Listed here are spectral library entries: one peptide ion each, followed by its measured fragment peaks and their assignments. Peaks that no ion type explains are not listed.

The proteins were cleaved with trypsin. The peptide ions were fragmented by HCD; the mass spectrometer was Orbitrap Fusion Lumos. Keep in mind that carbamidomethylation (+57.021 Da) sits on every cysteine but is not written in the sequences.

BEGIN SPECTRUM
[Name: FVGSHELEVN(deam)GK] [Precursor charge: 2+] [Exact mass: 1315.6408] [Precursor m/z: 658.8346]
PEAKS
(120.082,51) (imm(F)) | (129.103,49) (y1-H2O) | (147.114,14) (y1) | (186.125,14) (y2-H2O) | (204.136,94) (y2) | (219.151,100) (a2) |
(247.145,19) (b2) | (267.111,11) (internal HE) | (319.165,46) (y3) | (411.165,19) (internal GSHE) | (418.234,18) (y4) | (463.737,26) (y8^2) |
(510.241,13) (b5-H2O) | (535.761,35) (y10^2) | (547.277,23) (y5) | (585.304,34) (y11^2) | (752.369,34) (b7-H2O) | (770.388,20) (b7) |
(789.406,34) (y7) | (899.438,33) (b8) | (926.471,20) (y8) | (1052.505,16) (y10-H2O) | (1070.519,65) (y10) | (1113.528,24) (b10)
END SPECTRUM
Confidence: 99%

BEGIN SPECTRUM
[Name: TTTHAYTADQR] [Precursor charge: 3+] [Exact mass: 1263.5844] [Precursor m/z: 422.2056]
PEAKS
(110.072,27) (imm(H)) | (136.076,25) (imm(Y)) | (175.122,10) (y1) | (203.104,6) (b2) | (209.105,8) (internal HA) | (239.114,19) (internal TH) |
(286.152,12) (y2-NH3) | (303.180,100) (y2) | (310.154,11) (internal THA) | (413.216,9) (a4) | (418.209,15) (y3) | (441.211,7) (b4) |
(489.244,14) (y4) | (590.296,14) (y5) | (753.351,16) (y6) | (824.399,36) (y7)
END SPECTRUM
Confidence: 99%